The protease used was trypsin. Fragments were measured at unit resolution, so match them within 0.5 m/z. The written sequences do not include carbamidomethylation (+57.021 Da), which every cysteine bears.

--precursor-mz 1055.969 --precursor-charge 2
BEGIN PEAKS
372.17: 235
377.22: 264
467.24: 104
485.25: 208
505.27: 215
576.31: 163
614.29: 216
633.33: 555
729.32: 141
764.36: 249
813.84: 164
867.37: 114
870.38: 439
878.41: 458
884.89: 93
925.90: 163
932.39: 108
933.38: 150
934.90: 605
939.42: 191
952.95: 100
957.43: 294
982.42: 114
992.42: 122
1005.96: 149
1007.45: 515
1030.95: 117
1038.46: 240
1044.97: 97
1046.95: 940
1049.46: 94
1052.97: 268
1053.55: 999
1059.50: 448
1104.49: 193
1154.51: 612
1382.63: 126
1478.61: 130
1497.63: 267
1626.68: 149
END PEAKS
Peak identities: precursor-H2O^2 (1046.95), y(10) (1154.51), y(15)^2 (934.90), y(6) (633.33), y(9) (1007.45), y(8) (878.41), y(14)^2 (870.38), b(7) (957.43), y(12) (1497.63), y(3) (377.22), y(7) (764.36), b(3) (372.17), b(5) (614.29), y(4) (505.27), b(4) (485.25), b(8) (1104.49), b(7)-H2O (939.42), y(13)^2 (813.84), y(5) (576.31), y(15)-H2O^2 (925.90), b(15)^2 (933.38), y(13) (1626.68), b(6) (729.32), b(11) (1478.61), y(11) (1382.63), y(16)-H2O^2 (982.42), b(4)-H2O (467.24)
Rank 1: EIELEDK(+100.02)FENMGAQMVK
Match probability: 90%
Chemical formula: C90H143N21O33S2
Calculated monoisotopic mass: 2109.9599 Da
Explained intensity: 73%
Stretches of unproven order: E1-I2, V16-K17